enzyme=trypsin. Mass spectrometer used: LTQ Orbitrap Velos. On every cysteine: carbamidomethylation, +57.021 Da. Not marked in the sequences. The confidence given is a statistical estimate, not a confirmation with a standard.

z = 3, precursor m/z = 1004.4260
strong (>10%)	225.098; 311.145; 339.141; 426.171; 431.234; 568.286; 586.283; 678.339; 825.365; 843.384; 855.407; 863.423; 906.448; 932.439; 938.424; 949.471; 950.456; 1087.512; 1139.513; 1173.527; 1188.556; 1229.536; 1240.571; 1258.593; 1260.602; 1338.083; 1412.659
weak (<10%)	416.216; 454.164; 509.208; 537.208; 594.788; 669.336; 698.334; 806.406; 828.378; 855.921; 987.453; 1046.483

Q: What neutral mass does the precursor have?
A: 3010.256 Da. Working: subtract the proton mass 1.00728 from the m/z, then multiply by 3.

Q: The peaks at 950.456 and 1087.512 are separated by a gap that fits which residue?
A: A gap of 137.056 fits histidine (H), residue mass 137.059.

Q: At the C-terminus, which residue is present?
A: Arginine, symbol R.

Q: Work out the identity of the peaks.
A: 431.234 y4, 568.286 y5, 669.336 y6, 806.406 y7, 863.423 y8, 950.456 y9, 1087.512 y10, 1188.556 y11, 594.788 y11 2+, 1412.659 y13, 828.378 y16 2+, 938.424 y18 2+, 1046.483 y20 2+, 339.141 b4, 426.171 b5, 932.439 y9-H2O, 537.208 b6-H2O, 311.145 a4

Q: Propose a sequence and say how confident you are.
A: GSGHSEYSDSEGYSGVSHTHSGHTHGQAR
Estimated confidence: 99%

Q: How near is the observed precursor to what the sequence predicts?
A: Calculated m/z: 1004.4264; error: -0.4 ppm.

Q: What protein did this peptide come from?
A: Filaggrin-2 (FLG2, Q5D862), residues 1725 to 1753.

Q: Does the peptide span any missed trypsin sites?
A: None.

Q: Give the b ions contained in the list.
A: b4 and b5.